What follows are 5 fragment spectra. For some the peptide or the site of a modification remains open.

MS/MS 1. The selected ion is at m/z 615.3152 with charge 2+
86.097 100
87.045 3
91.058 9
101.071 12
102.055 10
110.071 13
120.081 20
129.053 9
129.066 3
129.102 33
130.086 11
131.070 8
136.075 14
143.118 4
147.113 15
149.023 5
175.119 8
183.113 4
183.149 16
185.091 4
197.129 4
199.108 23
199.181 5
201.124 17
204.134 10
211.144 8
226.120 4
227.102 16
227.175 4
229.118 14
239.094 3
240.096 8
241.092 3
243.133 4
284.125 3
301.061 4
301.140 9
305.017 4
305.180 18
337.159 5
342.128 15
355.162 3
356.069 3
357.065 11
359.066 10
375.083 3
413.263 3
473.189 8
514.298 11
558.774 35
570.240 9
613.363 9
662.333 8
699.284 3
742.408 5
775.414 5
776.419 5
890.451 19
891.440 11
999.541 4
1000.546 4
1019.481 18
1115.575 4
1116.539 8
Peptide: IPEDLDEITGK
Confidence: secure, 99%
Theoretical neutral mass: 1228.6187 Da; Cleavages seen: 8 of 10; Observed mass: 1228.616 Da
Marked peaks:
mz,ion
147.11,y_1
204.13,y_2
305.18,y_3
662.33,y_6
775.41,y_7
890.45,y_8
1019.48,y_9
1116.54,y_10
558.77,y_10(2+)
211.14,b_2
129.10,y_1-H2O
130.09,y_1-NH3
183.15,a_2
342.13,int PED
473.19,int EDLD
570.24,int PEDLD
699.28,int PEDLDE
86.10,immonium L/I
102.06,immonium E

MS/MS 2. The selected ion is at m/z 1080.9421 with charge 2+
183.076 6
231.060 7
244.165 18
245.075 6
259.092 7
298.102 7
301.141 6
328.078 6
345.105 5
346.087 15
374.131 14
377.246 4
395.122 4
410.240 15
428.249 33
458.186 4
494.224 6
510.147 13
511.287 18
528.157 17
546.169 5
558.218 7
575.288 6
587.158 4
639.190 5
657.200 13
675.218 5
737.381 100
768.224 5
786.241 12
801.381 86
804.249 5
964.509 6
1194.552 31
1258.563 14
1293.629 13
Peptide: EADDDEEVDDNIPEM(ox)PSPK
Confidence: probable, 90%
Theoretical neutral mass: 2159.8689 Da; Cleavages seen: 8 of 18; Observed mass: 2159.870 Da
Marked peaks:
mz,ion
244.17,y_2
428.25,y_4
575.29,y_5
801.38,y_7
1258.56,y_11
546.17,b_5
675.22,b_6
804.25,b_7
410.24,y_4-H2O
511.29,y_5-CH4SO
737.38,y_7-CH4SO
964.51,y_9-CH4SO
1293.63,y_12-CH4SO
183.08,b_2-H2O
298.10,b_3-H2O
528.16,b_5-H2O
657.20,b_6-H2O
786.24,b_7-H2O
231.06,int DD
245.08,int DE
259.09,int EE
345.11,int DDN
346.09,int DDD
458.19,int DDNI

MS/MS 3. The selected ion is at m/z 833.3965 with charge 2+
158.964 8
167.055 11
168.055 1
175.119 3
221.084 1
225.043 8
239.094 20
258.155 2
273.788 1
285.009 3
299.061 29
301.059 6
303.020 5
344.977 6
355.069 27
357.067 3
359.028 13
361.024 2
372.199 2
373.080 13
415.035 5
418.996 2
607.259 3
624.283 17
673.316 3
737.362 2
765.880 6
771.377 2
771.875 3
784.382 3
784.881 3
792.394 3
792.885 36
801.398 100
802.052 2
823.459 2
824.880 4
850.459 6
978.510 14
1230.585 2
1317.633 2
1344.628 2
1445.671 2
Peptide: RTHNDIIHNENM(ox)R
Confidence: probable, 90%
Theoretical neutral mass: 1664.7801 Da; Cleavages seen: 7 of 12; Observed mass: 1664.778 Da
Marked peaks:
mz,ion
175.12,y_1
258.16,b_2
624.28,b_5
737.36,b_6
850.46,b_7
1230.59,b_10
1344.63,b_11
372.20,y_3-CH4SO
978.51,y_8-CH4SO
607.26,b_5-NH3
801.40,parent-CH4SO(2+)
824.88,parent-NH3(2+)

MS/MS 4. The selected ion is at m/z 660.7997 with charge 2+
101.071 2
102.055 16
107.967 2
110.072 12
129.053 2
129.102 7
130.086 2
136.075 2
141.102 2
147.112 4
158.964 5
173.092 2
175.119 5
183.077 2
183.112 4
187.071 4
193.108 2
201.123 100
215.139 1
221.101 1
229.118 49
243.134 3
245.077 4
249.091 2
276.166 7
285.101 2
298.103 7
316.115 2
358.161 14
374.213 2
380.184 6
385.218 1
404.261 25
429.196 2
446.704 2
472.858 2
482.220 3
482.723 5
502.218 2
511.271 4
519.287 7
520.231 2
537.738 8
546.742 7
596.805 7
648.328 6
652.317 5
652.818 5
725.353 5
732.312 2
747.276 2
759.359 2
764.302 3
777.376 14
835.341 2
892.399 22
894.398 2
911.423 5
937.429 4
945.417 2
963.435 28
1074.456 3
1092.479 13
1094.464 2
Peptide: DLEADEEDTRK
Confidence: secure, 99%
Theoretical neutral mass: 1319.5841 Da; Cleavages seen: 8 of 10; Observed mass: 1319.585 Da
Marked peaks:
mz,ion
147.11,y_1
404.26,y_3
519.29,y_4
648.33,y_5
777.38,y_6
892.40,y_7
446.70,y_7(2+)
963.44,y_8
482.22,y_8(2+)
1092.48,y_9
546.74,y_9(2+)
229.12,b_2
358.16,b_3
429.20,b_4
129.10,y_1-H2O
130.09,y_1-NH3
759.36,y_6-H2O
380.18,y_6-H2O(2+)
945.42,y_8-H2O
537.74,y_9-H2O(2+)
201.12,a_2
187.07,int AD
215.14,int LE-CO
243.13,int LE
245.08,int DE
298.10,int EAD-H2O
316.12,int EAD
102.06,immonium E

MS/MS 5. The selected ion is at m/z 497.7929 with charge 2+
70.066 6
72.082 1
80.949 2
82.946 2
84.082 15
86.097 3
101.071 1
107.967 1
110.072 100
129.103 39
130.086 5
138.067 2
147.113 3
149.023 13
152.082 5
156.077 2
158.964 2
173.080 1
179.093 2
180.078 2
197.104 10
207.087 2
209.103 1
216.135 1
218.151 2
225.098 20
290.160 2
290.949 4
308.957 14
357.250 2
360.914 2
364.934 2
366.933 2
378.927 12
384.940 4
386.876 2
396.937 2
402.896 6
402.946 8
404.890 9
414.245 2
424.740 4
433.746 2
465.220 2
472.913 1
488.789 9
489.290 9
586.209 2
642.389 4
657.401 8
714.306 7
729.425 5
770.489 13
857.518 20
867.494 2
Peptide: HSLSGRPLK
Confidence: favoured, 80%
Observed mass: 993.571 Da
Marked peaks:
mz,ion
147.11,y_1
357.25,y_3
657.40,y_6
770.49,y_7
857.52,y_8
225.10,b_2
424.74,b_8(2+)
129.10,y_1-H2O
130.09,y_1-NH3
207.09,b_2-H2O
197.10,a_2
488.79,parent-H2O(2+)
414.25,int LSGR
70.07,immonium P
84.08,immonium K-NH3
86.10,immonium L/I
110.07,immonium H
489.29,parent-H2O(2+) isotope

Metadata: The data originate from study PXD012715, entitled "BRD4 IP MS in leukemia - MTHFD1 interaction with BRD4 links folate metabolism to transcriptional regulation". The sample analysed here came from Homo sapiens. Recorded for this sample: material: nuclear extract of leukemia cells; extract: BRD4 immunopurification, on-bead digest. enzyme=trypsin. Spectra were recorded on Q Exactive using HCD fragmentation.